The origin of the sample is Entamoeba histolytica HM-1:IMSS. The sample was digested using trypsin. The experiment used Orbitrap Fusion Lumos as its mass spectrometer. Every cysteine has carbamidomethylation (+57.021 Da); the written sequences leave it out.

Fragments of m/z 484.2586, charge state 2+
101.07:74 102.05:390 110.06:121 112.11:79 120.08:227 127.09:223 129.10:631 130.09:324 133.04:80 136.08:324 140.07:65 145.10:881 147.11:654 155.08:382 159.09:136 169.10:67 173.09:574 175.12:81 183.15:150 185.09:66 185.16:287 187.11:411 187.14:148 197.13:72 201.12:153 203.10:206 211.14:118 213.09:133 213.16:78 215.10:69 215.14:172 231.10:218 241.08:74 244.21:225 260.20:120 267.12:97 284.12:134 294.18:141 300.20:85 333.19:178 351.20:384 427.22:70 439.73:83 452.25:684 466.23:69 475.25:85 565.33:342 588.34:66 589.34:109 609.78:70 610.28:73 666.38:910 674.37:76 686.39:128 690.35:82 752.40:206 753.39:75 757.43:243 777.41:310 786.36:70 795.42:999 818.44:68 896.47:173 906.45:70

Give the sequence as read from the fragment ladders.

The precursor sits at m/z 484.2586 with charge 2+, so the neutral mass is 966.503 Da.

The y series goes from the C-terminus, and its starting value is water plus a proton (19.018):
y1 147.11: +128.09 = K
y2 294.18: +147.07 = F
y3 351.20: +57.02 = G
y4 452.25: +101.05 = T
y5 565.33: +113.08 = L/I
y6 666.38: +101.05 = T
y7 795.42: +129.04 = E
y8 896.47: +101.05 = T
From: last y ion; to: whole peptide (MH+); difference: 71.04 = A

matched_peptide = ATETITGFK; calculated_mass = 966.502 Da. The masses do not tell L from I, so that choice is not read from the ladders.

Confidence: secure, 99%
Fragment annotation:
  795.42 y7
  666.38 y6
  145.10 a2
  452.25 y4
  147.11 y1
  129.10 y1-H2O
  173.09 b2
  102.05 immonium E
  351.20 y3
  155.08 b2-H2O
  565.33 y5
  130.09 y1-NH3
  777.41 y7-H2O
  120.08 immonium F
  231.10 internal TE
  203.10 internal TE-CO
  333.19 y3-H2O
  896.47 y8
  215.14 internal TI
  187.14 internal TI-CO
  294.18 y2
  284.12 b3-H2O
  213.09 internal TE-H2O
  475.25 parent-H2O²⁺
  439.73 y8-H2O²⁺
  197.13 internal TI-H2O